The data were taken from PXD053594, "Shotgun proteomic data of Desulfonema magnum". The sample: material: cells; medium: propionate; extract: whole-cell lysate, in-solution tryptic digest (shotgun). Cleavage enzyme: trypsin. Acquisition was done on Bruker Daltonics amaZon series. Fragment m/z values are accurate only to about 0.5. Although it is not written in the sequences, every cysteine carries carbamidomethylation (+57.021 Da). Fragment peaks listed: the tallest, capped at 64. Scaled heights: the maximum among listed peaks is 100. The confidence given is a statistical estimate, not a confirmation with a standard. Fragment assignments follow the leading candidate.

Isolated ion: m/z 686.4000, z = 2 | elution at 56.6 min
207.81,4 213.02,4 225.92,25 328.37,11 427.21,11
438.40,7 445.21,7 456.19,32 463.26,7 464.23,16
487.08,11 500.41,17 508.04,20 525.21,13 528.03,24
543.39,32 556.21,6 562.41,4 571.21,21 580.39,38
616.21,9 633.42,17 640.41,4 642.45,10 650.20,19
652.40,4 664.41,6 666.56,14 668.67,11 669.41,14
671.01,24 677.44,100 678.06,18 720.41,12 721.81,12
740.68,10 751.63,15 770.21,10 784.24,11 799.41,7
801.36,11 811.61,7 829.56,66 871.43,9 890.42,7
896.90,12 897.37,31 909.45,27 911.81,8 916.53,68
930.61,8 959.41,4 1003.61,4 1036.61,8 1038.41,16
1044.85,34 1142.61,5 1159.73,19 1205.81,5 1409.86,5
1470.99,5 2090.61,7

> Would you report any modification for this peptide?
No, there is none to report.

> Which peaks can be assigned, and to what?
{"463.26": "y4", "562.41": "y5", "633.42": "y6", "829.56": "y8", "916.53": "y9", "1044.85": "y10", "1159.73": "y11", "580.39": "y11++", "328.37": "b3", "456.19": "b4", "543.39": "b5", "640.41": "b6", "445.21": "y4-H2O", "811.61": "y8-H2O", "1142.61": "y11-NH3", "438.40": "b4-H2O", "677.44": "prec-H2O++"}

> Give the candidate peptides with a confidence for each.
LVDKSPVAVQMGK [99%]